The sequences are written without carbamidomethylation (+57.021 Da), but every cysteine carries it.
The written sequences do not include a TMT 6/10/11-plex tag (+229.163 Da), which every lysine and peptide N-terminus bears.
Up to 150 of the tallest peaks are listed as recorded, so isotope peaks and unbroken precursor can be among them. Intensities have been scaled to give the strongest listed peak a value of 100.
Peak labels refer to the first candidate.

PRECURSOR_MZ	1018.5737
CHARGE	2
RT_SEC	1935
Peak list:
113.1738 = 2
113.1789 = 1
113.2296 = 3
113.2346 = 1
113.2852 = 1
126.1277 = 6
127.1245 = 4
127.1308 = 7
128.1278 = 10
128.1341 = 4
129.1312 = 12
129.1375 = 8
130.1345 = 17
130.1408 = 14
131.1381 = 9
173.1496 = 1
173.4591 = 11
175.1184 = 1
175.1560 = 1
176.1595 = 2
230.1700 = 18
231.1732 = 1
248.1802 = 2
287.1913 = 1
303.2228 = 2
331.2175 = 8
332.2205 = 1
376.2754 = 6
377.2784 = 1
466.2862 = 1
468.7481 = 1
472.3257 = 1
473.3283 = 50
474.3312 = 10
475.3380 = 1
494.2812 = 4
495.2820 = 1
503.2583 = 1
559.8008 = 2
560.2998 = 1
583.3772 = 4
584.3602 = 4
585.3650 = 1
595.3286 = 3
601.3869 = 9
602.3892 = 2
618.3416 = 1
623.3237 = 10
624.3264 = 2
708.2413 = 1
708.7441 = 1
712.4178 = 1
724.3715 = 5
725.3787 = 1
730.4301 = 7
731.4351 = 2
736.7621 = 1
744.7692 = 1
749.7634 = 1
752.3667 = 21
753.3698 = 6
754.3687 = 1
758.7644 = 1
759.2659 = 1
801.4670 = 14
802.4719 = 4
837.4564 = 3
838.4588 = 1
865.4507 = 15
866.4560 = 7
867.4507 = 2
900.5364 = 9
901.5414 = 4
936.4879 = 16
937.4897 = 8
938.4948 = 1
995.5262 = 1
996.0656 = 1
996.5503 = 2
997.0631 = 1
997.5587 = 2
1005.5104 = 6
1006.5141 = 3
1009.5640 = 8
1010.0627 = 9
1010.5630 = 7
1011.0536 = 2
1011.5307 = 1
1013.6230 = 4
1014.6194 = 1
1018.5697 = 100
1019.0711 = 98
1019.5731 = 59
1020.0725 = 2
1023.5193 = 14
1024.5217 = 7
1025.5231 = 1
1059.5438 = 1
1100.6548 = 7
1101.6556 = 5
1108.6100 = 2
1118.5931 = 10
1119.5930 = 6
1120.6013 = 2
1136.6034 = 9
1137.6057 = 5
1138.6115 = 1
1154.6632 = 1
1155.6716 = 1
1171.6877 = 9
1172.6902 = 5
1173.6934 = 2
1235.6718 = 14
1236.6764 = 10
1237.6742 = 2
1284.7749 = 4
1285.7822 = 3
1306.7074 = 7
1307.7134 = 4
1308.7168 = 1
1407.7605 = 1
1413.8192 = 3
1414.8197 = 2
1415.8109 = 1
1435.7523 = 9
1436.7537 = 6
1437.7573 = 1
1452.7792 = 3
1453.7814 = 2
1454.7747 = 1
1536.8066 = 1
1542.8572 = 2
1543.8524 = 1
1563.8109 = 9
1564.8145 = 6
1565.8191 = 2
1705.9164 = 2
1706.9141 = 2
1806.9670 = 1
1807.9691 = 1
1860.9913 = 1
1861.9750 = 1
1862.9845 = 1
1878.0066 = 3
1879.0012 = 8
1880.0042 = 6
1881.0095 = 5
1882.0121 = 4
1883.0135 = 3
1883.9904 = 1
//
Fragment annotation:
376.2754,y1+ +K
473.3283,y2+ +P
601.3869,y3+ +Q
730.4301,y4+ +E
801.4670,y5+ +A
900.5364,y6+ +V
1013.6230,y7+ +L
1100.6548,y8+ +S
1171.6877,y9+ +A
1284.7749,y10+ +I
1413.8192,y11+ +E
1542.8572,y12+ +E
1705.9164,y13+ +Y
331.2175,b1+ +T
494.2812,b2+ +Y
623.3237,b3+ +E
752.3667,b4+ +E
865.4507,b5+ +I
936.4879,b6+ +A
1023.5193,b7+ +S
1136.6034,b8+ +L
1235.6718,b9+ +V
1306.7074,b10+ +A
1435.7523,b11+ +E
1563.8109,b12+ +Q
583.3772,y3-H2O+
584.3602,y3-NH3+
712.4178,y4-H2O+
1154.6632,y9-NH3+
1005.5104,b7-H2O+
1118.5931,b8-H2O+
303.2228,a1+
466.2862,a2+
595.3286,a3+
724.3715,a4+
837.4564,a5+
995.5262,a7+
1108.6100,a8+
1407.7605,a11+
1009.5640,precursor-H2O++
1018.5697,precursor++
230.1700,tag ion
126.1277,reporter
127.1245,reporter
127.1308,reporter
128.1278,reporter
128.1341,reporter
129.1312,reporter
129.1375,reporter
130.1345,reporter
130.1408,reporter
131.1381,reporter
231.1732,tag ion iso1
332.2205,b1+ iso1
377.2784,y1+ iso1
474.3312,y2+ iso1
475.3380,y2+ iso2
495.2820,b2+ iso1
585.3650,y3-NH3+ iso1
602.3892,y3+ iso1
624.3264,b3+ iso1
725.3787,a4+ iso1
731.4351,y4+ iso1
753.3698,b4+ iso1
754.3687,b4+ iso2
802.4719,y5+ iso1
838.4588,a5+ iso1
866.4560,b5+ iso1
901.5414,y6+ iso1
937.4897,b6+ iso1
938.4948,b6+ iso2
1006.5141,b7-H2O+ iso1
1010.0627,precursor-H2O++ iso1
1010.5630,precursor-H2O++ iso2
1014.6194,y7+ iso1
1019.0711,precursor++ iso1
1019.5731,precursor++ iso2
1020.0725,precursor++ iso3
1024.5217,b7+ iso1
1025.5231,b7+ iso2
1101.6556,y8+ iso1
1119.5930,b8-H2O+ iso1
1120.6013,b8-H2O+ iso2
1137.6057,b8+ iso1
1138.6115,b8+ iso2
1155.6716,y9-NH3+ iso1
1172.6902,y9+ iso1
1173.6934,y9+ iso2
1236.6764,b9+ iso1
1237.6742,b9+ iso2
1285.7822,y10+ iso1
1307.7134,b10+ iso1
1308.7168,b10+ iso2
1414.8197,y11+ iso1
1415.8109,y11+ iso2
1436.7537,b11+ iso1
1437.7573,b11+ iso2
1543.8524,y12+ iso1
1564.8145,b12+ iso1
1565.8191,b12+ iso2
1706.9141,y13+ iso1
Peptide call: TYEEIASLVAEQPK
Assignment confidence: confident
Also possible: none found
Mods: only the fixed ones | Formula: C86[13C]8H152N18[15N]2O29 | Precursor mass error: +4.2 ppm | Matched intensity: 90% | Bond coverage: 13 of 13 | Order not fixed by the main ion series: none

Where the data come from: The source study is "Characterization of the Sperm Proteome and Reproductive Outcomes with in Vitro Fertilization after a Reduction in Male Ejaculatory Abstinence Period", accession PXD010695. The material is from Homo sapiens. Protease used: trypsin. Instrument used: Orbitrap Fusion. Fragmentation used: HCD.